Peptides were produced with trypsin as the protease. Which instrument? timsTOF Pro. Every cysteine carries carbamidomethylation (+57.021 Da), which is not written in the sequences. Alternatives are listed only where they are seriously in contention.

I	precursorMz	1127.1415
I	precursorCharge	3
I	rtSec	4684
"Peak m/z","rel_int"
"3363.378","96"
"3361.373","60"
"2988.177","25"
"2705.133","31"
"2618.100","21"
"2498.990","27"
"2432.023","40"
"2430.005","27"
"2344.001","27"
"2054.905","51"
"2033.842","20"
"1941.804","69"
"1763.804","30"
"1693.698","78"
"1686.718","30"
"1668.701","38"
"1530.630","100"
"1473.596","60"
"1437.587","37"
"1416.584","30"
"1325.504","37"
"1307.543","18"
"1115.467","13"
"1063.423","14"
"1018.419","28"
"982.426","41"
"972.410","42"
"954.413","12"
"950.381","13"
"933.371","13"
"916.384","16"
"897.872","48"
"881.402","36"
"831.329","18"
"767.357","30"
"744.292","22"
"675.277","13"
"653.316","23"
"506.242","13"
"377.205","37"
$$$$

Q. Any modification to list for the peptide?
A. No, none to report.

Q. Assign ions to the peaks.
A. y3 377.21, y4 506.24, y5 653.32, b5 675.28, b6-H2O 744.29, y6 767.36, b7-H2O 831.33, y7 881.40, y16 2+ 897.87, b8-NH3 933.37, b8 950.38, b11 1325.50, y12 1416.58, y13 1473.60, y14 1530.63, b14-H2O 1668.70, b14 1686.72, y15 1693.70, y17 1941.80, y18 2054.91, y21 2430.01, b22 2498.99, y23 2618.10, y24 2705.13

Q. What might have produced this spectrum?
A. YFYNSSSTSCQLFTYGGCGGNFNNFETEK
Probability: 99%

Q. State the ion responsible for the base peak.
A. m/z 1530.630 represents y14, namely the last 14 residues (GGCGGNFNNFETEK), charge 1+.